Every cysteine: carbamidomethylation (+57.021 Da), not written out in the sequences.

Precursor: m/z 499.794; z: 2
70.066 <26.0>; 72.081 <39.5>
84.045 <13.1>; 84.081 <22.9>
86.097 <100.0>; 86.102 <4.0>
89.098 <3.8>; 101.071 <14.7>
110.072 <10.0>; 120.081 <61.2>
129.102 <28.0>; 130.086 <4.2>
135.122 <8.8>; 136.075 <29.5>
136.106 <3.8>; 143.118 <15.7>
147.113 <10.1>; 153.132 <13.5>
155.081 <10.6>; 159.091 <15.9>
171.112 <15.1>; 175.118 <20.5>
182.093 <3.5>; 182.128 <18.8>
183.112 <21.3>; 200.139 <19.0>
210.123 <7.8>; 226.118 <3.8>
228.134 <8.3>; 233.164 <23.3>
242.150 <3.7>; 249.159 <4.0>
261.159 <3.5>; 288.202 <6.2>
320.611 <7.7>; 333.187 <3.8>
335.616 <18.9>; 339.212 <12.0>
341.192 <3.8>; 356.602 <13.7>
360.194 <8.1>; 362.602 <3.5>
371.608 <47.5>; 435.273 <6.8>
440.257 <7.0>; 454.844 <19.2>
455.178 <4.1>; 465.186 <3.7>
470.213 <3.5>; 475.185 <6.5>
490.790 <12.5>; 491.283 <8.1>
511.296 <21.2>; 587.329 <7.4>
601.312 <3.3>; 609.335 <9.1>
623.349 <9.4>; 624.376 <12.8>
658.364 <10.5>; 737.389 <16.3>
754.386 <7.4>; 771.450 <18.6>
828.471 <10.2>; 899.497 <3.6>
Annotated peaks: 147.113: y1, 341.192: y3, 587.329: y5, 658.364: y6, 771.450: y7, 828.471: y8, 171.112: b2, 228.134: b3, 129.102: y1-H2O, 130.086: y1-NH3, 210.123: b3-H2O, 143.118: a2, 200.139: a3, 490.790: p-H2O^2, 491.283: p-NH3^2, 242.150: int AGL, 72.081: imm(V), 84.081: imm(K-NH3), 86.097: imm(L/I), 110.072: imm(H), 120.081: imm(F)
Sequence: VAGLAVFHGK
Confidence in the match: 99%
Modifications: none | Calculated monoisotopic mass: 997.5709 Da | Backbone bonds with an ion: 6 of 9 | Taxon: Mus musculus | Order taken from the database: V1-A2, V6-F7, H8-G9

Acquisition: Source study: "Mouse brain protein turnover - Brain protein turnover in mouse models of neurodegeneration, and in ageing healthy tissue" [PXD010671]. The sample originates from Mus musculus. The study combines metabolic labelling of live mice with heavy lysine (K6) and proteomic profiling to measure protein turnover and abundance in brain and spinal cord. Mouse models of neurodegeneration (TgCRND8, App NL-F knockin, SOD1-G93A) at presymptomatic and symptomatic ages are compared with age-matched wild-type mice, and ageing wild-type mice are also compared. Sample conditions: medium: heavy lysine (13C6-lysine) diet. The protease here was trypsin. Acquisition details: instrument Q Exactive, fragmentation HCD.